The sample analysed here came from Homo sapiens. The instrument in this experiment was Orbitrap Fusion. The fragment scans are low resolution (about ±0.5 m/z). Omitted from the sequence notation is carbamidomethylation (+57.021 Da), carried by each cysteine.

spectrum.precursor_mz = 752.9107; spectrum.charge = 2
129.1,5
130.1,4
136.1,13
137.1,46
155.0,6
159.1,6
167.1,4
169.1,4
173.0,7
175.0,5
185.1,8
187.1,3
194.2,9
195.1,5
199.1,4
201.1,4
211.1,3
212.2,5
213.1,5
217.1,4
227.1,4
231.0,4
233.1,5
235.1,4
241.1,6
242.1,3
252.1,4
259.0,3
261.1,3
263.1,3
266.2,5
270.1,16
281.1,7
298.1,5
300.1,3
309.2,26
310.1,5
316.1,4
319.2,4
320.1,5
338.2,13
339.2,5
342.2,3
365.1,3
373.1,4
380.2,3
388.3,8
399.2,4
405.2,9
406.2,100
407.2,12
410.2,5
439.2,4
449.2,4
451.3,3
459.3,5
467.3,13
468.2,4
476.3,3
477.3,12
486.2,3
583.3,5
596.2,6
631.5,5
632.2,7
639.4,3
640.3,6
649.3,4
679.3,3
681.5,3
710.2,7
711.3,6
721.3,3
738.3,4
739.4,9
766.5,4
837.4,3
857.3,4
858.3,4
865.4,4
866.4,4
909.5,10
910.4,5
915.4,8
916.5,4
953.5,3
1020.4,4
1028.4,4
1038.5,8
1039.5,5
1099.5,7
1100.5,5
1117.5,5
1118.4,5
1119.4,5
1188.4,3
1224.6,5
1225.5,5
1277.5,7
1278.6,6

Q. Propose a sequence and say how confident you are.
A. SGK(+8.01)WEGLVYAPPGK(+8.01)
Chance of being right: 99%
Alternative assignments: -

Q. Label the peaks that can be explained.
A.
imm(Y)	136.1
y1-H2O	137.1
y1	155.0
imm(W)	159.1
y2-H2O	194.2
y2	212.2
b3-H2O	263.1
b3	281.1
y3	309.2
y4	406.2
y4 iso1	407.2
a4	439.2
b4-H2O	449.2
y5-H2O	459.3
b4	467.3
b4 iso1	468.2
y5	477.3
b5	596.2
y6	640.3
a7	738.3
y7	739.4
b7	766.5
a8	837.4
b8	865.4
y9	909.5
y9 iso1	910.4
b9	1028.4
y10	1038.5
y10 iso1	1039.5
b10	1099.5
b10 iso1	1100.5
y11	1224.6

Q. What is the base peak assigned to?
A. Identity of m/z 406.2: y4 - the last 4 residues (PPGK), charge 1+.

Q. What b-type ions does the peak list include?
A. b3, b4, b5, b7, b8, b9 and b10.